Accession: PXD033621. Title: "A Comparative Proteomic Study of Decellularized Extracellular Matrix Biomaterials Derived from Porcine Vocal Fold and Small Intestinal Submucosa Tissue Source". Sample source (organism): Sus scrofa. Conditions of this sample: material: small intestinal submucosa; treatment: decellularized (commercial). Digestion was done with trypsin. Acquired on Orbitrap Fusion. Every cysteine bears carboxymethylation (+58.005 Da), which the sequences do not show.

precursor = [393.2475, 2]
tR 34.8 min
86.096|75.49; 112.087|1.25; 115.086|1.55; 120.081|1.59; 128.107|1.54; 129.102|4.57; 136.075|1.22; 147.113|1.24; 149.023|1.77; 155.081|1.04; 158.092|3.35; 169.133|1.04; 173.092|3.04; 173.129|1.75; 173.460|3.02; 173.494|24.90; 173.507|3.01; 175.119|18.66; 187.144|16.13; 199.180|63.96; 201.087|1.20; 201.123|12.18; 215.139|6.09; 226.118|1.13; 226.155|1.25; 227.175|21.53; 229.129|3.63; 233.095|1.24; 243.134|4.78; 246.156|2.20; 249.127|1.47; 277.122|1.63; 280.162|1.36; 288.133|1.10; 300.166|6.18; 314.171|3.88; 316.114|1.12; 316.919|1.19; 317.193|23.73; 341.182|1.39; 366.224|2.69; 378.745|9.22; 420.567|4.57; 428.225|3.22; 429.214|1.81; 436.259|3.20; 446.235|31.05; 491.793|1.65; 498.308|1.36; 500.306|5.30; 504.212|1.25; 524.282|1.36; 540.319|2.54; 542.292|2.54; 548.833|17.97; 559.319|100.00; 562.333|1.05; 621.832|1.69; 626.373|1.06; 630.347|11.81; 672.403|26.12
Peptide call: ILLEAAR (probable)
Modifications: none
Chemical formula: C35H64N10O10
Error: -0.3 ppm
Bond coverage: 6 of 6
Residues whose order the peaks leave open: none
Matched peaks: 86.096 -> imm(L/I); 112.087 -> imm(R-17); 158.092 -> y1-17; 173.092 -> internal EA-28; 175.119 -> y1; 199.180 -> a2; 201.087 -> internal EA; 215.139 -> internal LE-28; 227.175 -> b2; 229.129 -> y2-17; 243.134 -> internal LE; 246.156 -> y2; 280.162 -> y5^2; 300.166 -> y3-17; 314.171 -> internal LEA; 317.193 -> y3; 428.225 -> y4-18; 446.235 -> y4; 542.292 -> y5-17; 559.319 -> y5; 672.403 -> y6